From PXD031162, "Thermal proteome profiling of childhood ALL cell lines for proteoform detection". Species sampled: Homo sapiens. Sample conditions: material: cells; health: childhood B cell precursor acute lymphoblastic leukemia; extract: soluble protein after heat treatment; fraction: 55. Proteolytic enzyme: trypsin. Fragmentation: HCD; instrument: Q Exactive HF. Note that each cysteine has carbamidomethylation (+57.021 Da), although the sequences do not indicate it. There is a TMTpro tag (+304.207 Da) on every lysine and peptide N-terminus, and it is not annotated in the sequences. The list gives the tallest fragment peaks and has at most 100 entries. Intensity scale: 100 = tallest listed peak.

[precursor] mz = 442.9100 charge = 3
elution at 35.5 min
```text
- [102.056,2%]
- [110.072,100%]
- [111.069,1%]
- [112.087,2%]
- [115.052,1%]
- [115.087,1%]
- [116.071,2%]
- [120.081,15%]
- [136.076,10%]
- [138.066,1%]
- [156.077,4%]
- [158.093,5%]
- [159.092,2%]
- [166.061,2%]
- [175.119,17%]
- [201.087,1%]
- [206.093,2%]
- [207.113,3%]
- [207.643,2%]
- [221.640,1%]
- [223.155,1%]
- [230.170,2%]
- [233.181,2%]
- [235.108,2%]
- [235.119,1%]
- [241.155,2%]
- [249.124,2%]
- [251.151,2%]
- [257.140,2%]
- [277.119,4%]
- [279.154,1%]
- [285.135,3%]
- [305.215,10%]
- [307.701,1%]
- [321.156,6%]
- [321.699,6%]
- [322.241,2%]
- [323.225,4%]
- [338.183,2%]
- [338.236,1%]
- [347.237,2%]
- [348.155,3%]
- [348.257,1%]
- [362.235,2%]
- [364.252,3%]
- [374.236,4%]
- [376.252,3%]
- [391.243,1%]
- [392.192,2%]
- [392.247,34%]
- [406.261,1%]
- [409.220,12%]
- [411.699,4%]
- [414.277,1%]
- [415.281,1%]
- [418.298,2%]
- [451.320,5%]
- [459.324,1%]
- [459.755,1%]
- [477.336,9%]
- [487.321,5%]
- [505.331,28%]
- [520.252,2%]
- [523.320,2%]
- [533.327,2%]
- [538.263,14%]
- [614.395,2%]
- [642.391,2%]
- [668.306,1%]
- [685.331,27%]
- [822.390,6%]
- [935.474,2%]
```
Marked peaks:
m/z 102.056: immonium E
m/z 110.072: immonium H
m/z 112.087: immonium R-17
m/z 120.081: immonium F
m/z 136.076: immonium Y
m/z 158.093: y1-17
m/z 175.119: y1
m/z 201.087: int EA
m/z 207.113: int AY-28
m/z 223.155: int IH-28
m/z 235.108: int AY
m/z 249.124: int FE-28
m/z 251.151: int IH
m/z 257.140: int HF-28
m/z 277.119: int FE
m/z 285.135: int HF
m/z 305.215: cleaved tag
m/z 321.156: y2-17
m/z 321.699: b3^2
m/z 338.183: y2
m/z 348.155: int FEA
m/z 364.252: a1
m/z 392.192: y3-17
m/z 392.247: b1
m/z 409.220: y3
m/z 411.699: y6^2
m/z 459.755: b5^2
m/z 477.336: a2
m/z 487.321: b2-18
m/z 505.331: b2
m/z 520.252: y4-18
m/z 538.263: y4
m/z 614.395: a3
m/z 642.391: b3
m/z 668.306: y5-17
m/z 685.331: y5
m/z 822.390: y6
m/z 935.474: y7
Proposed peptides:
* SIHFEAYR (near certain)
PTMs: only the fixed ones
Chemical formula: C55[13C]7H92N14[15N]2O16
Cleavages seen: 7 of 7
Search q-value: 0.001
Protein's organism: Homo sapiens
Order taken from the database: none